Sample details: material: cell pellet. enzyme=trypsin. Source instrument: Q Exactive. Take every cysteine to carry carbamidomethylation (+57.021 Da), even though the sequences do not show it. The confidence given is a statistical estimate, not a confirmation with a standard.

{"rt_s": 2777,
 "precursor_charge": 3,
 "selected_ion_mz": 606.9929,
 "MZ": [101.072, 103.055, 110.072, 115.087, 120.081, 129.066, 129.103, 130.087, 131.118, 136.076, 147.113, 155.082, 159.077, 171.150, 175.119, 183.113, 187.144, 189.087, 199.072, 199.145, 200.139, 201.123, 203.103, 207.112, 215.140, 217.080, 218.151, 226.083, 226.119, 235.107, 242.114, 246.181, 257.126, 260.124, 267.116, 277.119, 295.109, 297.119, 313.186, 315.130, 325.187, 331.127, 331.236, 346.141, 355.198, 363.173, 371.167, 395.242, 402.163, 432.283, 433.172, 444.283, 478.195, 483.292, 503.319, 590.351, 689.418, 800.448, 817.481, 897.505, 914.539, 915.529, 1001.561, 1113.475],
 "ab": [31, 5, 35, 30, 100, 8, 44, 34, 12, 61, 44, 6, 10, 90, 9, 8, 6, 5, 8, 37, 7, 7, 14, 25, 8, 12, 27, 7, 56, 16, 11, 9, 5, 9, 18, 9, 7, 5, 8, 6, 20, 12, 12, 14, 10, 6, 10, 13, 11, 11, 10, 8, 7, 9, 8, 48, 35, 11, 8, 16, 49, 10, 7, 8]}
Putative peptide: VVFSENAASPQVSATLAK, 0.99
Formula: C80H131N21O27
Calculated monoisotopic mass: 1817.9523 Da
Error: +2.5 ppm
Intensity explained: 69%
Cleavages seen: 11 of 17
Protein: ABC transporter substrate-binding protein (HMPREF9195_00398, A0AA87TH68)
Residues: 271-288
Measured neutral mass: 1817.957 Da
Fragment ions:
  147.113 y_1
  218.151 y_2
  331.236 y_3
  432.283 y_4
  503.319 y_5
  590.351 y_6
  689.418 y_7
  817.481 y_8
  914.539 y_9
  1001.561 y_10
  199.145 b_2
  129.103 y_1-H2O
  130.087 y_1-NH3
  200.139 y_2-H2O
  201.123 y_2-NH3
  800.448 y_8-NH3
  897.505 y_9-NH3
  171.150 a_2
  159.077 internal-AS
  187.144 internal-TL-CO
  207.112 internal-FS-CO
  215.140 internal-TL
  226.119 internal-PQ
  235.107 internal-FS
  242.114 internal-SAT-H2O
  257.126 internal-NAA
  260.124 internal-SAT
  297.119 internal-ENA-H2O
  315.130 internal-ENA
  325.187 internal-PQV
  331.127 internal-SEN
  402.163 internal-SENA
  478.195 internal-FSEN
  101.072 Imm-Q
  120.081 Imm-F